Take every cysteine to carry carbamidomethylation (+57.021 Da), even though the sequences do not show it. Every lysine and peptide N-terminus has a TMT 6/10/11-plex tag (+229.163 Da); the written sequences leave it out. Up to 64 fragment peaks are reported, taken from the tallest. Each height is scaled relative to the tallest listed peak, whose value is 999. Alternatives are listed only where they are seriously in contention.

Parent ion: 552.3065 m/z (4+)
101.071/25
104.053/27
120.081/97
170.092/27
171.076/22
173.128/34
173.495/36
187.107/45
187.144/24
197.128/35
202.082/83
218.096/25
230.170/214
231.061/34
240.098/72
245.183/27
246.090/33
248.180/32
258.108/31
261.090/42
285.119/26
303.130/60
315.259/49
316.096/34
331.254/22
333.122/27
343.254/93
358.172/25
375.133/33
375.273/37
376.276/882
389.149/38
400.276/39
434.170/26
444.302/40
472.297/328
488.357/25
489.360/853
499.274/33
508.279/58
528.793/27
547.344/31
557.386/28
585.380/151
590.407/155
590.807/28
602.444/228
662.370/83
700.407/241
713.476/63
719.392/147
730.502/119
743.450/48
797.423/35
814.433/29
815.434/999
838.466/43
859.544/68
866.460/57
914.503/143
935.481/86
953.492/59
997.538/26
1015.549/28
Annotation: y1 = 376.28; y2 = 489.36; y2++ = 245.18; y3 = 602.44; y4 = 730.50; y5 = 859.54; b1 = 343.25; b2 = 472.30; b3 = 585.38; b4 = 700.41; b5 = 815.43; b6 = 914.50; b7 = 1015.55; y4-NH3 = 713.48; b5-H2O = 797.42; b7-H2O = 997.54; a1 = 315.26; a2 = 444.30; a3 = 557.39; internal SN = 202.08; internal NM-CO = 218.10; internal DD = 231.06; internal EQ-H2O = 240.10; internal NM = 246.09; internal EQ = 258.11; internal ME = 261.09; internal TSN-H2O = 285.12; internal TSN = 303.13; internal SNM = 333.12; internal NME = 375.13; internal MEQ = 389.15; internal TSNM = 434.17; imm. Q = 101.07; imm. M = 104.05; cleaved tag = 230.17
Likeliest peptide: LELDDVTSNMEQIIK
Reliability: confident
Mods: only the fixed ones; Precursor error: +0.0 ppm; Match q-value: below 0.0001

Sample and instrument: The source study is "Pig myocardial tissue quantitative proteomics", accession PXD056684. Sample species: Sus scrofa domesticus. Sample conditions: strain: Large White; material: myocardial tissue. Digestion was done with trypsin. Instrument: Orbitrap Fusion; fragmentation: HCD.